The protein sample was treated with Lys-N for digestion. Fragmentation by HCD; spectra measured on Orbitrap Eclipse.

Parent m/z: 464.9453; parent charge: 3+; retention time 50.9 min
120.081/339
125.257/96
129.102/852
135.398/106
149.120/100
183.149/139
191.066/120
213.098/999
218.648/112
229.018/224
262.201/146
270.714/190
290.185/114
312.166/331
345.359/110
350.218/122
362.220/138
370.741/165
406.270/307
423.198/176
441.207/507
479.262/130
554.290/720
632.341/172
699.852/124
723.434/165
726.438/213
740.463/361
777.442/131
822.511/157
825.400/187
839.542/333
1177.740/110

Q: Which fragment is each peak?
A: 213.098 (y2), 312.166 (y3), 362.220 (b7-NH3++), 370.741 (b7++), 423.198 (y4-H2O), 441.207 (y4), 479.262 (internal IEVH), 554.290 (y5), 723.434 (b7-NH3), 740.463 (b7), 822.511 (b8-NH3), 825.400 (y8), 839.542 (b8)

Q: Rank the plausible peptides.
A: KVKVLGDVIEVHG
Chance of being right: 0.99
Next best: none found